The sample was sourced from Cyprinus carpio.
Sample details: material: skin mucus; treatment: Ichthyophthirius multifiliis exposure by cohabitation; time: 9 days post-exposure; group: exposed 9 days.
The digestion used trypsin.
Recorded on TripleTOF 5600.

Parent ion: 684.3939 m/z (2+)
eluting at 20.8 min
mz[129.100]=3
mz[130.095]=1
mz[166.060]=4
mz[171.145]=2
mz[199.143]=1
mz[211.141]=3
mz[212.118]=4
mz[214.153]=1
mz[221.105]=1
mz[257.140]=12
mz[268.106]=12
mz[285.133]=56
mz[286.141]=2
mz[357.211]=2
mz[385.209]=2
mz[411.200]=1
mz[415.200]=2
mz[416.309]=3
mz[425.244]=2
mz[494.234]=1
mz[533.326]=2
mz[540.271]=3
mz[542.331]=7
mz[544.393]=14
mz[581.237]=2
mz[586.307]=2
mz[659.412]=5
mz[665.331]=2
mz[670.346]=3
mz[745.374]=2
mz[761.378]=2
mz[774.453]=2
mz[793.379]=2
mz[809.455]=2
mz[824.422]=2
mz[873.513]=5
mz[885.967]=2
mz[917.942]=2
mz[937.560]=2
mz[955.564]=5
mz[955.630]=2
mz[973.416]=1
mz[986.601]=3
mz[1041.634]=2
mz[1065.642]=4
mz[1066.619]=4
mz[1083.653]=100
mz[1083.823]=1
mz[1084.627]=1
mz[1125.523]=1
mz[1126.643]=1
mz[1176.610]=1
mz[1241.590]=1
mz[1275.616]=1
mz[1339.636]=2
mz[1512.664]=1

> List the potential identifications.
FHPIVDDLRKK, confident, 99%

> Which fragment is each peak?
257.140 a2, 285.133 b2, 533.326 y9-H2O++, 540.271 PIVDD internal, 542.331 y9++, 544.393 y4, 659.412 y5, 774.453 y6, 873.513 y7, 986.601 y8, 1065.642 y9-H2O, 1066.619 y9-NH3, 1083.653 y9

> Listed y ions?
y4, y5, y6, y7, y8 and y9.

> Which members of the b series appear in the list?
b2.

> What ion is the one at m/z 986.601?
m/z 986.601: y8, the last 8 residues (IVDDLRKK), charge 1+.